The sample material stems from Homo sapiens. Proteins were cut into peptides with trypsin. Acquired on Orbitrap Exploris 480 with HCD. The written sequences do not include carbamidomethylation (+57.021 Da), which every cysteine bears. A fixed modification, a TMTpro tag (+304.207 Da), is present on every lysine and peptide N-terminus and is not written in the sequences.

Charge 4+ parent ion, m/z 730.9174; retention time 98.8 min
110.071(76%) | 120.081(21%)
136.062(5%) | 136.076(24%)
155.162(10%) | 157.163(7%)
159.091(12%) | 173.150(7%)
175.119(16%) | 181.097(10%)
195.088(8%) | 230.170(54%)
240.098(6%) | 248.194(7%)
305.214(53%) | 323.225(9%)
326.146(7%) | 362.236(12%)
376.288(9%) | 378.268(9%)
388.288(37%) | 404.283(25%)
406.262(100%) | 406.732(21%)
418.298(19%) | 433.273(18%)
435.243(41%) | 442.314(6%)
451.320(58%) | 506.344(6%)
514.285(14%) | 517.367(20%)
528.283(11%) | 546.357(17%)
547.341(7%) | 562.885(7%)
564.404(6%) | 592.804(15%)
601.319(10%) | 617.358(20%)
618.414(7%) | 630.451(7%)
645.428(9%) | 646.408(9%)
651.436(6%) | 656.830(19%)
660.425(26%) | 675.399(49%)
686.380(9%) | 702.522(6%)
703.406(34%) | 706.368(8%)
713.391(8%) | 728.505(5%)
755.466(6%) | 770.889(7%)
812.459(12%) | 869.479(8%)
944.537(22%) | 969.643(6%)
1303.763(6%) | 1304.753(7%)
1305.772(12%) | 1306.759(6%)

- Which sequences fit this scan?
  QLEHGWEQVEQQIQKK (0.99)

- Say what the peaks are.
  110.071 -> imm H, 159.091 -> imm W, 305.214 -> whole tag, 406.732 -> b4^2, 433.273 -> b1, 435.243 -> b5^2, 442.314 -> y2^2, 451.320 -> y1, 506.344 -> y3^2, 528.283 -> b6^2, 546.357 -> b2, 562.885 -> y4^2, 592.804 -> b7^2, 656.830 -> b8^2, 675.399 -> b3, 706.368 -> b9^2, 755.466 -> y7^2, 770.889 -> b10^2, 812.459 -> b4, 869.479 -> b5

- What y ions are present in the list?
  y1, y2, y3, y4 and y7.

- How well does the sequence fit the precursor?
  Referenced to the computed m/z of 730.9170, the error is +0.6 ppm.

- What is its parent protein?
  Nesprin-2 (SYNE2, Q8WXH0), residues 2602 to 2617.